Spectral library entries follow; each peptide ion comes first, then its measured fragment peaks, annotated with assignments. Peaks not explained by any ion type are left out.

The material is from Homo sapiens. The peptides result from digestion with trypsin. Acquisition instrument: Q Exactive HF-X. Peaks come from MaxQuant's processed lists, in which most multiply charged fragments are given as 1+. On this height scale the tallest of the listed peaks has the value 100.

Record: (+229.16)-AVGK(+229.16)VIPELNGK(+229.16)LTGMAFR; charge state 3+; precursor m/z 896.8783
- mz=120.081 int=6 "Imm-F"
- mz=175.119 int=13 "y1"
- mz=230.171 int=35 "cleaved tag"
- mz=273.213 int=5 "a1"
- mz=301.208 int=13 "b1"
- mz=372.281 int=3 "a2"
- mz=400.277 int=7 "b2"
- mz=786.562 int=3 "a4"
- mz=814.557 int=11 "b4"
- mz=885.631 int=10 "a5"
- mz=913.626 int=23 "b5"
- mz=998.715 int=10 "a6"
- mz=1026.710 int=30 "b6"
- mz=1209.700 int=5 "y9"
- mz=1252.806 int=8 "b8"
- mz=1323.741 int=4 "y10"
- mz=1436.828 int=8 "y11"
- mz=1645.900 int=3 "y13-NH3"
- mz=1662.923 int=25 "y13"
- mz=1776.007 int=5 "y14"
- mz=2289.358 int=6 "y17"
- mz=2296.413 int=3 "b16"
- mz=2367.445 int=3 "b17"
- mz=2388.427 int=6 "y18"
- mz=2688.629 int=100 "parent"
Probability: 0.99

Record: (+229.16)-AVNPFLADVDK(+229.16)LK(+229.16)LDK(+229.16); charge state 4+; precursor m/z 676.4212
- mz=120.081 int=11 "Imm-F"
- mz=230.171 int=88 "cleaved tag"
- mz=273.213 int=11 "a1"
- mz=301.208 int=30 "b1"
- mz=372.282 int=7 "a2"
- mz=376.277 int=40 "y1"
- mz=400.277 int=26 "b2"
- mz=491.304 int=6 "y2"
- mz=514.320 int=100 "b3"
- mz=604.388 int=8 "y3"
- mz=611.374 int=15 "b4"
- mz=758.442 int=21 "b5"
- mz=961.647 int=8 "y4"
- mz=1057.591 int=10 "b8"
- mz=1074.730 int=6 "y5"
- mz=1431.991 int=49 "y6"
- mz=1547.020 int=11 "y7"
- mz=1646.087 int=46 "y8"
- mz=1761.115 int=15 "y9"
- mz=1832.153 int=25 "y10"
- mz=1945.239 int=21 "y11"
- mz=2092.302 int=6 "y12"
- mz=2189.355 int=29 "y13"
- mz=2303.402 int=6 "y14"
- mz=2327.401 int=8 "b15"
- mz=2702.671 int=98 "parent"
Probability: 0.99